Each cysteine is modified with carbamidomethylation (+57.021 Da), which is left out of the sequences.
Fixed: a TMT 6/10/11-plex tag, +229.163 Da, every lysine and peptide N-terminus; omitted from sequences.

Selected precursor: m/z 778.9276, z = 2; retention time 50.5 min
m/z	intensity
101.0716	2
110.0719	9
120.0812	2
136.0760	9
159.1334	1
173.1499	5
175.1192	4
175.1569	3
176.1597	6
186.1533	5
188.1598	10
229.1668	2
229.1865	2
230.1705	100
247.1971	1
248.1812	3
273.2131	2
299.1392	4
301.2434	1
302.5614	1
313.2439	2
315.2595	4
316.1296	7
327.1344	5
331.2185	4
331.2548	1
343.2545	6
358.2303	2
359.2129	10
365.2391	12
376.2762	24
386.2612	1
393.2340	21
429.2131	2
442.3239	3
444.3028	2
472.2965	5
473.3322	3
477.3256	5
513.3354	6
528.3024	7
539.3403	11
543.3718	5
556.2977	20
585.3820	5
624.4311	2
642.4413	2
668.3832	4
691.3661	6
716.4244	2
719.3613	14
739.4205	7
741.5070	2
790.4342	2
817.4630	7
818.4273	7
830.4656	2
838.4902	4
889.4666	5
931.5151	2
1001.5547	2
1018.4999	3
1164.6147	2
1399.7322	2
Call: YYYVAEYK [very high]
Molecular formula: C71[13C]8H111N11[15N]2O19 | Calculated monoisotopic mass: 1555.8328 Da | Precursor mass error: +5.0 ppm | Backbone bonds with an ion: 7 of 7 | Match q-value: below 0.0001 | From protein: NADH dehydrogenase [ubiquinone] 1 alpha subcomplex assembly factor 2 (Ndufaf2, Q59J78) | Position in protein: 32-39 | Organism: Mus musculus
What each peak is: imm Y (136.0760), cleaved tag (230.1705), a1 (365.2391), y1 (376.2762), b1 (393.2340), a2 (528.3024), y2 (539.3403), b2 (556.2977), y3 (668.3832), a3 (691.3661), b3 (719.3613), y4 (739.4205), a4 (790.4342), b4 (818.4273), y5 (838.4902), b5 (889.4666), y6 (1001.5547), y7 (1164.6147)

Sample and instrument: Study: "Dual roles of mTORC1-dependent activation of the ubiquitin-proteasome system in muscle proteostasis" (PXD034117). Sample organism: Mus musculus. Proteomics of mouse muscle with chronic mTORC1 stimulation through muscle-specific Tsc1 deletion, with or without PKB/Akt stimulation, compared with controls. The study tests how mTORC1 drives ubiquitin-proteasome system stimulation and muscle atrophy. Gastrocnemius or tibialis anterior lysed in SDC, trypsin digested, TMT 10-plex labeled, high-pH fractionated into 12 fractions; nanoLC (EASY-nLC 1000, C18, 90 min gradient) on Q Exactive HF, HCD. Digestion of the proteins employed trypsin. The experiment used Q Exactive HF as its mass spectrometer.